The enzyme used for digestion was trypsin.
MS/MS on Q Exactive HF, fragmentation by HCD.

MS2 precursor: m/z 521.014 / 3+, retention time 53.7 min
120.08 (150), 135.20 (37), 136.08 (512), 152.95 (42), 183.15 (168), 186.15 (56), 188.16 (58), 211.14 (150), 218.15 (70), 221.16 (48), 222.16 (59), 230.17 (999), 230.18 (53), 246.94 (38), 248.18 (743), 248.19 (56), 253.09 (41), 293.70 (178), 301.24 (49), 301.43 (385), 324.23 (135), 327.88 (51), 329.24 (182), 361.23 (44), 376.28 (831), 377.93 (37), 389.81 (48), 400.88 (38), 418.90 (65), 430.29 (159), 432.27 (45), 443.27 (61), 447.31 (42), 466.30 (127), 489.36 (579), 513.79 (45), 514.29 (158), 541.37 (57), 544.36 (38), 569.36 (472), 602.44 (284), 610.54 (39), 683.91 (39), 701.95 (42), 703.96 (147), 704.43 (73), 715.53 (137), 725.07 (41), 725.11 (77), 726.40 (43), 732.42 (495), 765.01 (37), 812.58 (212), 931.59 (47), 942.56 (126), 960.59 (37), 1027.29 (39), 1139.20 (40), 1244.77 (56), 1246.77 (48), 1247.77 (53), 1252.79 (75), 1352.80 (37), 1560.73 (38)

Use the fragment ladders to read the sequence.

Precursor at m/z 521.014 and 3+, hence neutral mass 1560.020 Da.

y series, C-terminal end first, starting from the mass of water plus a proton (19.018):
y1 376.28: +357.26 = K(+229.16)
y2 489.36: +113.08 = L/I
y3 602.44: +113.08 = L/I
y4 715.53: +113.09 = L/I
y5 812.58: +97.05 = P
Last y ion to whole peptide (MH+): 748.45 = a gap, not read here

b ladder as read from the N-terminus, with a proton (1.007) as the base:
b1 329.24: +328.23 = V with the terminal +229.16
b2 430.29: +101.05 = T

b 430.29 plus y 812.58 differs from the neutral mass plus two protons by 319.16 = a gap consistent with R + Y

Partial sequence: [+229.1629]-VT[gap 319.16]PLLLK[+229.1629]. I and L are not distinguished.

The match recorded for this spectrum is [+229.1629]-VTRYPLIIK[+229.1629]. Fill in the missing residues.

RY accounts for the 319.16 gap (calc. 319.164).
Peptide mass: 1560.017 Da (calculated).

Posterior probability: 99%
Ions assigned:
imm. Y: 136.08
int PL-CO: 183.15
int PL: 211.14
tag ion: 230.17
b(3)^2: 293.70
a(1): 301.24
int PLI: 324.23
b(1): 329.24
y(1): 376.28
b(2): 430.29
y(2): 489.36
b(3)-NH3: 569.36
y(3): 602.44
y(4): 715.53
b(4)-NH3: 732.42
y(5): 812.58
b(6)-NH3: 942.56